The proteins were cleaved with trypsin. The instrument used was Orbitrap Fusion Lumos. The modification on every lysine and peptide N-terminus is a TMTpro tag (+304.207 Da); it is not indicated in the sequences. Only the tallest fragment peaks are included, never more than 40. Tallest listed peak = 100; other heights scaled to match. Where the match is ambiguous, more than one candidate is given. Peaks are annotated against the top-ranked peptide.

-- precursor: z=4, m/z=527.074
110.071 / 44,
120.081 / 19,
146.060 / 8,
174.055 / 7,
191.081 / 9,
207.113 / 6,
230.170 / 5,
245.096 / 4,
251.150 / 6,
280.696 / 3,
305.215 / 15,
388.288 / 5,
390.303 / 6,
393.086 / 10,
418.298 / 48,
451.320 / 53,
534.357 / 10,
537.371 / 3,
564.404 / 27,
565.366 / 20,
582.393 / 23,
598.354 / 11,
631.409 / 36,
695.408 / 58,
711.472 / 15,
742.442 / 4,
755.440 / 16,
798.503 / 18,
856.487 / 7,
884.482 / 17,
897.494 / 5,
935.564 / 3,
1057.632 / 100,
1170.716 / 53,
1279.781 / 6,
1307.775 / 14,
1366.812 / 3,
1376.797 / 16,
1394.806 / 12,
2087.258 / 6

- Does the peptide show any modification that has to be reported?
  No, none to report.

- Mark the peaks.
  - y1, 451.32
- y2, 564.40
- y3, 711.47
- y4, 798.50
- y5, 935.56
- b2 2+, 280.70
- b7, 1057.63
- b8, 1170.72
- b9, 1307.78
- b10, 1394.81
- b10-H2O, 1376.80
- a9, 1279.78
- a10, 1366.81
- int LH, 251.15
- immonium H, 110.07
- immonium F, 120.08
- cleaved tag, 305.22

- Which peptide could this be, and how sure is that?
  VRPTLADLHSFLK
Est. probability: 99%